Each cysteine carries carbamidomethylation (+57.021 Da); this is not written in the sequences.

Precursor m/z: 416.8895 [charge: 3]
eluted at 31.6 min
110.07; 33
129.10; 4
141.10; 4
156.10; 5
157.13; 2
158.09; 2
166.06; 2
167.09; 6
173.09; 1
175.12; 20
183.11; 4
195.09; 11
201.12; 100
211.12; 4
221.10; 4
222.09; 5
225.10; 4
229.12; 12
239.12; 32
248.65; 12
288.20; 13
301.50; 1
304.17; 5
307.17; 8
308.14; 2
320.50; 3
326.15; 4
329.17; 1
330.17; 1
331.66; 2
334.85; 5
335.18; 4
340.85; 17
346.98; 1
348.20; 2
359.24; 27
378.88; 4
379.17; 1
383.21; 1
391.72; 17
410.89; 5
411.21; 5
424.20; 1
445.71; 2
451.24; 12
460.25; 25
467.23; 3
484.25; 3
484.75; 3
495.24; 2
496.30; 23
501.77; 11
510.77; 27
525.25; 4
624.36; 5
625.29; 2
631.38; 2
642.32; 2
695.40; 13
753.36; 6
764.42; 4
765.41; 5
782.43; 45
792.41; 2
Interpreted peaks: a2 (201.12), y7 (782.43), imm H (110.07), internal TH (239.12), y9++ (510.77), y3 (359.24), y8++ (460.25), y4 (496.30), y1 (175.12), y7++ (391.72), y9+++ (340.85), y2 (288.20), y6 (695.40), y8-H2O++ (451.24), b2 (229.12), y4++ (248.65), y9-H2O++ (501.77), y8+++ (307.17), b7 (753.36), y5 (624.36), parent-NH3+++ (411.21), y7-NH3 (765.41), parent-H2O+++ (410.89), y5-NH3++ (304.17), internal THS (326.15), internal HS (225.10), y7-H2O (764.42), internal TH-CO (211.12), internal TH-H2O (221.10), b4 (467.23), b6 (625.29), b8++ (445.71), y1-NH3 (158.09), y6++ (348.20), internal THS-H2O (308.14), internal HSAQ (424.20), b3 (330.17), y7-NH3++ (383.21)
Hits:
- DITHSAQHALR, probability 99%
Calculated monoisotopic mass: 1247.6371 Da; Precursor error: +7.7 ppm; Backbone bonds with an ion: 9 of 10

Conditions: The sample analysed here came from Homo sapiens. Precursors were fragmented using HCD.